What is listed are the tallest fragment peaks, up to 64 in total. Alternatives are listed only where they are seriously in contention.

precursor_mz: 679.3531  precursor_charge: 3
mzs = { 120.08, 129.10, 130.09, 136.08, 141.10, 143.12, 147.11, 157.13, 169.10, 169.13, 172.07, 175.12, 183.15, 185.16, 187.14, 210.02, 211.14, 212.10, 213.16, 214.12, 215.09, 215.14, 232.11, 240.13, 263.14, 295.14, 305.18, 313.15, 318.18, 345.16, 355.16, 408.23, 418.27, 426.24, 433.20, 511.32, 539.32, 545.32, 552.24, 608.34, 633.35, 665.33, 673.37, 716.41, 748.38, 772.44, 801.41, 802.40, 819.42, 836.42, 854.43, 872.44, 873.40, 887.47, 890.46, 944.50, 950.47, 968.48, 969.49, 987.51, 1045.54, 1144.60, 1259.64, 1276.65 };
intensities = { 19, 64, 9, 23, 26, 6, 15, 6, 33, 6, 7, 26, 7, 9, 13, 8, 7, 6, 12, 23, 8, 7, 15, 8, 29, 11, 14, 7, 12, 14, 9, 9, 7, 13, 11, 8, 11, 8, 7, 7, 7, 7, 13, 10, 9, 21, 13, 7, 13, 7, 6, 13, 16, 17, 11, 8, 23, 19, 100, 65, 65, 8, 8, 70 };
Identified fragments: no ion series assigned
Assignment: unassigned
Measured neutral mass: 2035.037 Da

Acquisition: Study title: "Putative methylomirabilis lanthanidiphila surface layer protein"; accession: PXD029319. organism=Candidatus Methylomirabilis lanthanidiphila. The sample: material: enriched S-layer patches from bioreactor enrichment culture; medium: nitrite mineral medium with methane; extract: S-layer enrichment (SDS boiling, ultracentrifugation). Digestion: trypsin. Analysis was carried out on Q Exactive.